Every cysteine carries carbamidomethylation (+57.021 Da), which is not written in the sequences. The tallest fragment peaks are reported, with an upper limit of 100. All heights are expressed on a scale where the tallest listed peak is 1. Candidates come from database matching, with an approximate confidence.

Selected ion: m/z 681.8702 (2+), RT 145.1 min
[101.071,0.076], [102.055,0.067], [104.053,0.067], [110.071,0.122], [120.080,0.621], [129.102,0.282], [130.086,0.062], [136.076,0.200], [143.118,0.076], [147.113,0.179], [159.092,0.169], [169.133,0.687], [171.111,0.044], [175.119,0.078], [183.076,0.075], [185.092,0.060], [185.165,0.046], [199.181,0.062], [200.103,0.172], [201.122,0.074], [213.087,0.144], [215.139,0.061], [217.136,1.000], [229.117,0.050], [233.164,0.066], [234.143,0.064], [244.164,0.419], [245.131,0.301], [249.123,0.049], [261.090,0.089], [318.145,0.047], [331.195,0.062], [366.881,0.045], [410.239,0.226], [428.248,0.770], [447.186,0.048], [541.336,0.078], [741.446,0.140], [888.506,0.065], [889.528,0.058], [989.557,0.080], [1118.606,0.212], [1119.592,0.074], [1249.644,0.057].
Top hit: no reliable match
Observed mass: 1361.726 Da

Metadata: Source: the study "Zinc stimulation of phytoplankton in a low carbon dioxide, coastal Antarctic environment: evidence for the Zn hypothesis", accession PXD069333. Shipboard incubation experiments with natural coastal Antarctic phytoplankton communities tested whether zinc, iron and vitamin B12 limit growth. Seawater was amended with iron, zinc, B12, combinations, or the iron chelator desferrioxamine B, and the biomass was analysed by metaproteomics to detect zinc and iron stress proteins. enzyme=trypsin. Mass spectrometer: Orbitrap Fusion.